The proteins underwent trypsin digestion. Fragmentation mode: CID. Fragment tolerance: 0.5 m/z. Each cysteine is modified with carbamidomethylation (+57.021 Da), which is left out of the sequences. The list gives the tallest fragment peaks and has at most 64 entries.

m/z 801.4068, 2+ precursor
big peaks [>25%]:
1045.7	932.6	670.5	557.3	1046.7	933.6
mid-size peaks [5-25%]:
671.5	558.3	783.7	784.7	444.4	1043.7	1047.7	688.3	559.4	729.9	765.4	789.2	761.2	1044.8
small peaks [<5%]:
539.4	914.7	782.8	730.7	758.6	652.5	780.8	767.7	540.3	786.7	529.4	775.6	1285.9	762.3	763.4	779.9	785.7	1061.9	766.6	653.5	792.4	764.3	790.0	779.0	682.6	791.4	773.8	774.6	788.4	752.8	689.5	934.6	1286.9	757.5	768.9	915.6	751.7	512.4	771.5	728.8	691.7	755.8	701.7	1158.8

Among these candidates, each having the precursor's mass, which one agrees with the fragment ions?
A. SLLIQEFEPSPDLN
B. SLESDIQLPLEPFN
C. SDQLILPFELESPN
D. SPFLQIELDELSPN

Answer: C
Number of matched b and y ions: 2 for A, 1 for B, 12 for C and 3 for D.

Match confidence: 0.99
Fragment ions: 1045.7 is y9+ | 932.6 is y8+ | 670.5 is b6+ | 557.3 is b5+ | 1046.7 is y9+ M+1 | 933.6 is y8+ M+1 | 671.5 is b6+ M+1 | 558.3 is b5+ M+1 | 444.4 is b4+ | 1043.7 is b9+ | 559.4 is y5+ | 1044.8 is b9+ M+1 | 539.4 is b5-H2O+ | 652.5 is b6-H2O+ | 767.7 is b7+ | 529.4 is a5+ | 1285.9 is b11+ | 1286.9 is b11+ M+1 | 768.9 is b7+ M+1